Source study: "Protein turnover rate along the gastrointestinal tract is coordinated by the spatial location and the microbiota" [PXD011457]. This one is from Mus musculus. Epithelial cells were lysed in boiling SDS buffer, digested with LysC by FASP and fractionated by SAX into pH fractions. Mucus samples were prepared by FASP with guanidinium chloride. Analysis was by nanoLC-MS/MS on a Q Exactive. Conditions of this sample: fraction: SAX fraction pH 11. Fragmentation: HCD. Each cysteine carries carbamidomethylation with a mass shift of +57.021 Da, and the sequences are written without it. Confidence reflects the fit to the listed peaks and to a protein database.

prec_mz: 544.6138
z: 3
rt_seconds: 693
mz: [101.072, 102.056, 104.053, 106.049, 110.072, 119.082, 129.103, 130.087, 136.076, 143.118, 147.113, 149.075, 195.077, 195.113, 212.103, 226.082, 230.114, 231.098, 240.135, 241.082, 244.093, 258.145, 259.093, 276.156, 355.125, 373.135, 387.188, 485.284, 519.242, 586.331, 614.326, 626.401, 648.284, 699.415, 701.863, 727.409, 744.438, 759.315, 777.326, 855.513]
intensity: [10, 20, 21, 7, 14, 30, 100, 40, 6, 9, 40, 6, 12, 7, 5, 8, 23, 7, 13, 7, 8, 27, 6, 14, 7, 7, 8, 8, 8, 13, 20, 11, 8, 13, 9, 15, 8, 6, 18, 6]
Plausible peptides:
1. TQVRELKEENEEK (prob. 0.99)
Modifications: none
Intensity explained: 76%
Bonds covered: 9 of 12
Order not shown by the fragments: T1-Q2, V3-R4, N10-E11
Fragment assignments:
  147.113 y1
  276.156 y2
  519.242 y4
  648.284 y5
  777.326 y6
  701.863 y11++
  230.114 b2
  485.284 b4
  614.326 b5
  727.409 b6
  855.513 b7
  129.103 y1-H2O
  130.087 y1-NH3
  258.145 y2-H2O
  387.188 y3-H2O
  759.315 y6-H2O
  212.103 b2-H2O
  586.331 a5
  699.415 a6
  226.082 internal-EN-H2O
  231.098 internal-EE-CO
  241.082 internal-EE-H2O
  244.093 internal-EN
  259.093 internal-EE
  355.125 internal-EEN-H2O
  373.135 internal-EEN
  101.072 imm Q
  102.056 imm E